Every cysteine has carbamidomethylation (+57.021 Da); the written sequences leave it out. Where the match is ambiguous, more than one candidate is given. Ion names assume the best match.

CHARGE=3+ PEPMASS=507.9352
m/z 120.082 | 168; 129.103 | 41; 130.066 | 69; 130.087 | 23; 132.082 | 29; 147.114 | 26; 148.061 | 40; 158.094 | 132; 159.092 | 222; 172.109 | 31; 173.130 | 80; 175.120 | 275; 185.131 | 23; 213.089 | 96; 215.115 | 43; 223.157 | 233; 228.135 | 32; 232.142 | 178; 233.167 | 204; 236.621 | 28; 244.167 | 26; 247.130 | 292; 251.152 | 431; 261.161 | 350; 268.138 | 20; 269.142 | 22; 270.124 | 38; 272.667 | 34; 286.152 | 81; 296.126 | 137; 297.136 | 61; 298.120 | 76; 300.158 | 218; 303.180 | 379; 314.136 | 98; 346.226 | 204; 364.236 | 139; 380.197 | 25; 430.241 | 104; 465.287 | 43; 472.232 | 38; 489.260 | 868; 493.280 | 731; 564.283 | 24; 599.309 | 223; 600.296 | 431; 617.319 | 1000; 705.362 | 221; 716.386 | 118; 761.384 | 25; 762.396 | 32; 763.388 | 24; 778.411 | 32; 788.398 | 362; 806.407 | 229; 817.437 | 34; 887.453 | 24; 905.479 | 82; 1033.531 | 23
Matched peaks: y1 +R = 175.120, y2 +G = 232.142, y3 +A = 303.180, y4 +W = 489.260, y5 +Q = 617.319, y6 +V = 716.386, y7 +T = 817.437, b2 +HL = 251.152, b3 +L = 364.236, b4 +E = 493.280, b6 +PD = 705.362, b7 +T = 806.407, b8 +V = 905.479, b9 +Q = 1033.531, y1-NH3 = 158.094, y2-NH3 = 215.115, y3-NH3 = 286.152, y4-NH3 = 472.232, y4-NH3^2 = 236.621, y5-NH3 = 600.296, b3-H2O = 346.226, b7-H2O = 788.398, a2 = 223.157, a4 = 465.287, a7 = 778.411, PD internal = 213.089, VQ internal = 228.135, PDT-H2O internal = 296.126, PDT internal = 314.136, imm W = 159.092
Assignment: HLLEPDTVQWAGR
Probability: 99%
Molecular formula: C68H104N20O20; Backbone bonds with an ion: 10 of 12; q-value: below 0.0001; Order taken from the database: H1-L2, P5-D6

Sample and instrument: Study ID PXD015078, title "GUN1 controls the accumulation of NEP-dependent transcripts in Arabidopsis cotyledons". The sample was taken from Arabidopsis thaliana. The sample: strain: Col-0; genotype: wild type; material: seedlings (cotyledons); treatment: lincomycin; time: 6 days after sowing; extract: soluble protein fraction. Peptides were produced with trypsin as the protease. Measurements were performed with Q Exactive as the instrument.